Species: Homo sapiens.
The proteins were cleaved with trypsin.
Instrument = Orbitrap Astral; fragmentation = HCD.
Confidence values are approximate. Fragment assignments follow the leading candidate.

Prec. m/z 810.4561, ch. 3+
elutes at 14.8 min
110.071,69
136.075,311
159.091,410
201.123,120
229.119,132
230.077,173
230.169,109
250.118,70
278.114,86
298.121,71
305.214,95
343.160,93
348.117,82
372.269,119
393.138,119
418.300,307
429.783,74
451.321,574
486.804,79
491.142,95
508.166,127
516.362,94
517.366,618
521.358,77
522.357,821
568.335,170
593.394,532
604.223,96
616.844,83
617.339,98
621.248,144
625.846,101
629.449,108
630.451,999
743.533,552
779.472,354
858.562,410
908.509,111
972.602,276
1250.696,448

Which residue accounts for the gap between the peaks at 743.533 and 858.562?
A residue mass of 115.027, that of aspartate (D), matches the observed gap of 115.029.

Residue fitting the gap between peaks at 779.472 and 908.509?
Subtraction gives 129.037, which matches the residue mass of glutamate (E) (129.043).

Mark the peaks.
451.321: y(1)
522.357: y(2)
593.394: y(3)
779.472: y(4)
908.509: y(5)
418.300: b(1)
517.366: b(2)
630.451: b(3)
743.533: b(4)
858.562: b(5)
972.602: b(6)
1250.696: b(8)
201.123: int LD-CO
229.119: int LD
230.077: int DN
250.118: int NY-CO
278.114: int NY
343.160: int LDN
393.138: int DNY
508.166: int DNYD
136.075: immonium Y
159.091: immonium W
305.214: whole tag

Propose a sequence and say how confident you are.
  [TMTpro]-LVILDNYDLASEWAAK[TMTpro] (confidence 0.99)

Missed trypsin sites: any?
No.